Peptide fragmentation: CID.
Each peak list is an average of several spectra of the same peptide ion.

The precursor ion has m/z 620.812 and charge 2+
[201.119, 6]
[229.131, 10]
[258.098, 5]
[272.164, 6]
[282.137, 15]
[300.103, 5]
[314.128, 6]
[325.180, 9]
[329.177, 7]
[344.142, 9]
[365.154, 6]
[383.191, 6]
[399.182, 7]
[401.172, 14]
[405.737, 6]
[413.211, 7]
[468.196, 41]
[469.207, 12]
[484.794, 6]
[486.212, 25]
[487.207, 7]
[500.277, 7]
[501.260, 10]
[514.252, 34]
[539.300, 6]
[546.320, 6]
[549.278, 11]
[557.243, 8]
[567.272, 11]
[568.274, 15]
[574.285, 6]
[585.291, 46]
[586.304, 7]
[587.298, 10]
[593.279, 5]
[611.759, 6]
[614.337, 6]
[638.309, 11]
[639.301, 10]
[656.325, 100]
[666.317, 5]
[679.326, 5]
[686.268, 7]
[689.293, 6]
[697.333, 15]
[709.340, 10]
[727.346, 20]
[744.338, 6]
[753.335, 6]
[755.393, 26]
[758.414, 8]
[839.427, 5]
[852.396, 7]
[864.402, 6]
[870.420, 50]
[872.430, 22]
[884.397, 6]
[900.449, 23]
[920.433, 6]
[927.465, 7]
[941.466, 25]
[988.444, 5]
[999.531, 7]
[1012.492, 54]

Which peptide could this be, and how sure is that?
EVAADVAALSSAH (very high)

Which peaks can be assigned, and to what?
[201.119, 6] a2
[229.131, 10] ?
[258.098, 5] ?
[272.164, 6] ?
[282.137, 15] b3-H2O
[300.103, 5] ?
[314.128, 6] ?
[325.180, 9] ?
[329.177, 7] ?
[344.142, 9] ?
[365.154, 6] ?
[383.191, 6] ?
[399.182, 7] ?
[401.172, 14] y4
[405.737, 6] ?
[413.211, 7] ?
[468.196, 41] b5-H2O
[469.207, 12] b5-H2O isotope
[484.794, 6] ?
[486.212, 25] b5
[487.207, 7] b5 isotope
[500.277, 7] ?
[501.260, 10] ?
[514.252, 34] y5
[539.300, 6] ?
[546.320, 6] ?
[549.278, 11] ?
[557.243, 8] ?
[567.272, 11] b6-H2O
[568.274, 15] ?
[574.285, 6] ?
[585.291, 46] ?
[586.304, 7] ?
[587.298, 10] ?
[593.279, 5] ?
[611.759, 6] ?
[614.337, 6] ?
[638.309, 11] b7-H2O
[639.301, 10] ?
[656.325, 100] ?
[666.317, 5] ?
[679.326, 5] ?
[686.268, 7] ?
[689.293, 6] ?
[697.333, 15] ?
[709.340, 10] b8-H2O
[727.346, 20] b8
[744.338, 6] ?
[753.335, 6] ?
[755.393, 26] y8
[758.414, 8] ?
[839.427, 5] ?
[852.396, 7] ?
[864.402, 6] ?
[870.420, 50] y9
[872.430, 22] ?
[884.397, 6] ?
[900.449, 23] ?
[920.433, 6] ?
[927.465, 7] b10
[941.466, 25] ?
[988.444, 5] ?
[999.531, 7] ?
[1012.492, 54] y11

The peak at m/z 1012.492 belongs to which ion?
The peak at m/z 1012.492 belongs to y11, i.e. the last 11 residues (AADVAALSSAH), charge 1+.

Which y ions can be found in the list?
y4, y5, y8, y9 and y11.

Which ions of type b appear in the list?
b5, b8 and b10.